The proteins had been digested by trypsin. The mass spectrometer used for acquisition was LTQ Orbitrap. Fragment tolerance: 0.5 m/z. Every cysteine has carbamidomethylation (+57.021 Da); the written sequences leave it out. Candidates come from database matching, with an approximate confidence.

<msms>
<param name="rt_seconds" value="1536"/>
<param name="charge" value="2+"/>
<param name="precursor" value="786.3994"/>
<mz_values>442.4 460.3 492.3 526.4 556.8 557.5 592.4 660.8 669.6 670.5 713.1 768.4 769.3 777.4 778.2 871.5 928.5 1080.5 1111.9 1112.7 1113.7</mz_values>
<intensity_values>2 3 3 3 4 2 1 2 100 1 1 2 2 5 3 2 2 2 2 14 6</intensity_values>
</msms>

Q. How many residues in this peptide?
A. The peptide has 16 residues.

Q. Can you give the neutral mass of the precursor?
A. 1570.784 Da, i.e. (m/z − 1.00728) × 2.

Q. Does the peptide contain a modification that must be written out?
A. Yes, it is modified: a heavy SILAC label on K16.

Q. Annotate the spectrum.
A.
m/z 492.3: y4
m/z 871.5: y8
m/z 1112.7: y11 +PSG
m/z 556.8: y11++
m/z 669.6: y14++ +PGA
m/z 460.3: b5
m/z 1080.5: b12
m/z 442.4: b5-H2O
m/z 777.4: p-H2O++
m/z 1113.7: y11 M+1

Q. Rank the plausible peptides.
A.
#1 FSPGAPSGPGPQPNQK(+6.02)	very high

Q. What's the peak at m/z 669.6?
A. The signal at m/z 669.6 corresponds to y14++, namely the last 14 residues (PGAPSGPGPQPNQK), charge 2+.

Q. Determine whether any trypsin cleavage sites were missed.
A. None present.